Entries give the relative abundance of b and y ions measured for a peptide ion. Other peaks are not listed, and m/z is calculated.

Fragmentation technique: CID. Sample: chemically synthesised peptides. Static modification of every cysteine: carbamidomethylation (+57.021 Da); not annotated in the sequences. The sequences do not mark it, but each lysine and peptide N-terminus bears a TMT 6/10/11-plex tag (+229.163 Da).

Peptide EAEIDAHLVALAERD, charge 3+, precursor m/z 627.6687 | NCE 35
290.146 40 y2
359.213 10 b1
419.188 70 y3
430.250 20 b2
443.753 10 y8^2
490.226 190 y4
498.253 999 b7^2
512.283 150 y9^2
547.801 390 y10^2
554.795 579 b8^2
559.292 130 b3
603.310 240 y5
604.330 569 b9^2
605.315 220 y11^2
639.848 220 b10^2
661.857 50 y12^2
672.377 20 b4
674.347 450 y6
696.390 160 b11^2
726.378 20 y13^2
731.909 90 b12^2
761.897 10 y14^2
773.415 749 y7
787.404 639 b5
796.430 60 b13^2
858.441 340 b6
886.499 350 y8
995.500 20 b7
1023.558 20 y9

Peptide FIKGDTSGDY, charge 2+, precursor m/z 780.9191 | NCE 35
377.239 40 b1
490.323 20 b2
510.318 799 b5^2
560.842 50 b6^2
604.358 70 b7^2
632.869 50 b8^2
690.382 999 b9^2
847.581 20 b3
1019.629 30 b5
1071.516 40 y8
1184.600 40 y9

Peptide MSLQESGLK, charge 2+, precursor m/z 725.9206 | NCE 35
317.210 30 y4^2
361.211 390 b1
376.276 609 y1
448.243 380 b2
489.360 170 y2
502.303 30 y7^2
545.819 20 y8^2
546.381 360 y3
561.327 400 b3
633.413 999 y4
689.385 509 b4
762.456 450 y5
818.428 699 b5
890.514 509 y6
905.460 260 b6
962.481 190 b7
1003.599 270 y7
1075.566 490 b8
1090.631 769 y8

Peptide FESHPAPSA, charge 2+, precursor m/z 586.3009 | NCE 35
177.087 20 y2
274.140 629 y3
345.177 30 y4
365.690 100 b4^2
377.239 10 b1
398.185 20 y8^2
414.216 100 b5^2
442.230 260 y5
449.735 460 b6^2
498.261 180 b7^2
506.281 160 b2
541.777 490 b8^2
579.289 50 y6
593.313 50 b3
666.321 30 y7
730.372 639 b4
827.425 20 b5
898.462 999 b6

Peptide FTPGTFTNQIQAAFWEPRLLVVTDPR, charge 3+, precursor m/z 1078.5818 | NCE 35
377.239 130 b1
478.286 330 b2
575.339 10 b3
583.356 90 y10^2
587.315 20 y5
632.361 20 b4
686.383 20 y6
733.408 70 b5
740.917 10 y12^2
799.467 20 y7
814.451 10 y13^2
849.970 40 y14^2
880.477 90 b6
885.489 20 y15^2
912.551 10 y8
949.518 20 y16^2
981.524 60 b7
1006.060 40 y17^2
1068.652 20 y9
1070.089 30 y18^2
1095.567 50 b8
1127.111 20 y19^2
1161.597 80 b18^2
1165.705 40 y10
1177.634 40 y20^2
1218.139 20 b19^2
1223.626 80 b9
1251.169 60 y21^2
1274.681 200 b20^2
1294.748 50 y11
1301.693 20 y22^2
1324.215 240 b21^2
1330.203 40 y23^2
1336.710 150 b10
1373.750 160 b22^2
1378.730 689 y24^2
1424.273 80 b23^2
1429.253 200 y25^2
1464.768 130 b11
1481.787 999 b24^2
1530.313 40 b25^2
1535.806 130 b12
1606.843 170 b13
1627.896 80 y13
1753.911 120 b14
1769.970 10 y15
1939.990 110 b15

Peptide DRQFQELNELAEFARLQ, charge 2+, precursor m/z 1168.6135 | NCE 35
345.197 20 b1
487.299 10 y4
501.298 20 b2
634.367 110 y5
695.352 50 b9^2
751.894 40 b10^2
763.410 20 y6
776.425 10 b4
787.412 40 b11^2
834.447 30 y7
851.934 100 b12^2
904.484 30 b5
925.468 30 b13^2
947.531 160 y8
960.986 70 b14^2
996.518 999 y16^2
1033.526 110 b6
1039.037 210 b15^2
1076.573 30 y9
1095.579 360 b16^2
1146.610 110 b7
1190.616 30 y10
1260.653 30 b8
1303.700 120 y11
1389.696 110 b9
1432.743 40 y12
1502.780 30 b10
1560.802 10 y13
1573.817 30 b11
1702.860 90 b12
1707.870 20 y14
1835.929 30 y15
1920.965 20 b14

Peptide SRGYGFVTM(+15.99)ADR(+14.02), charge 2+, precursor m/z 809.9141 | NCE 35
317.202 20 b1
375.199 20 y3
435.213 20 y7^2
473.303 120 b2
522.234 10 y4
530.325 20 b3
549.301 90 b8^2
573.766 10 y10^2
623.282 40 y5
651.817 20 y11^2
658.337 50 b10^2
693.388 140 b4
715.850 470 b11^2
722.350 40 y6
750.410 190 b5
869.419 180 y7
897.478 30 b6
926.440 20 y8
996.546 60 b7
1089.503 20 y9
1097.594 20 b8
1146.525 120 y10
1244.630 30 b9
1315.667 60 b10
1430.694 999 b11

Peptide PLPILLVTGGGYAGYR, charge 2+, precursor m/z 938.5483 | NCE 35
327.223 20 b1
395.204 20 y3
440.307 420 b2
466.241 20 y4
537.360 40 b3
557.288 10 y11^2
613.830 10 y12^2
629.304 60 y5
650.444 200 b4
670.372 10 y13^2
686.326 30 y6
718.898 20 y14^2
743.347 60 y7
763.528 260 b5
775.440 80 y15^2
800.369 170 y8
876.612 240 b6
901.416 350 y9
975.680 180 b7
1000.485 220 y10
1076.728 80 b8
1113.569 250 y11
1133.750 30 b9
1190.771 30 b10
1226.653 220 y12
1247.792 30 b11
1339.737 50 y13
1410.856 30 b12
1436.790 999 y14
1481.893 30 b13
1538.914 20 b14
1549.874 50 y15
1701.978 40 b15

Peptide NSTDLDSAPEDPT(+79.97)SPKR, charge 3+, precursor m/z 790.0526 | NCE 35
315.218 130 y3^2
344.213 20 b1
358.734 270 y4^2
431.245 10 b2
449.241 999 y5^2
497.768 320 y6^2
532.293 20 b3
555.281 40 y7^2
619.803 90 y8^2
629.430 40 y3
647.320 190 b4
668.329 130 y9^2
703.848 30 y10^2
716.462 60 y4
747.364 170 y11^2
760.404 100 b5
804.877 20 y12^2
861.419 90 y13^2
875.431 270 b6
897.476 20 y5
962.463 40 b7
969.456 10 y15^2
994.528 20 y6
1012.972 20 y16^2
1033.500 120 b8
1097.520 20 b16^2
1259.595 70 b10
1374.622 749 b11
1406.688 10 y10

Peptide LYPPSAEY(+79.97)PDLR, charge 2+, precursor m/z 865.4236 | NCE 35
288.203 370 y2
343.254 340 b1
472.200 40 y7^2
500.283 60 y4
506.318 929 b2
515.716 10 y8^2
564.242 20 y9^2
603.370 70 b3
612.768 60 y10^2
694.300 50 y11^2
700.423 60 b4
743.312 210 y5
787.455 130 b5
858.492 20 b6
872.355 20 y6
943.392 90 y7
987.535 190 b7
1030.424 320 y8
1127.477 220 y9
1224.530 999 y10
1230.565 120 b8
1387.593 180 y11
1442.644 490 b10
1555.728 70 b11

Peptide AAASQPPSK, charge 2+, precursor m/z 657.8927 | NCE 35
301.207 500 b1
372.244 549 b2
376.276 699 y1
443.282 849 b3
463.308 599 y2
472.274 100 y7^2
507.793 50 y8^2
530.314 849 b4
560.361 999 y3
755.425 100 b6
785.472 150 y5
872.504 350 y6
939.510 100 b8
943.541 250 y7
1014.578 250 y8

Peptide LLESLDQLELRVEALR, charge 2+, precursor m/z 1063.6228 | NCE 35
343.254 93 b1
359.240 93 y3
456.338 93 b2
488.283 31 y4
585.381 237 b3
587.351 72 y5
613.864 124 y10^2
671.378 21 y11^2
672.413 113 b4
727.920 21 y12^2
743.452 31 y6
770.451 41 b11^2
785.497 62 b5
819.985 10 b12^2
835.957 31 y14^2
856.536 185 y7
884.506 93 b13^2
892.499 51 y15^2
900.524 999 b6
920.025 62 b14^2
976.567 41 b15^2
985.579 494 y8
1028.583 113 b7
1098.663 31 y9
1141.667 51 b8
1226.722 433 y10
1270.709 134 b9
1341.749 31 y11
1383.793 21 b10
1539.894 31 b11
1541.865 62 y13
1638.963 10 b12
1768.005 51 b13
1783.991 10 y15
1952.127 41 b15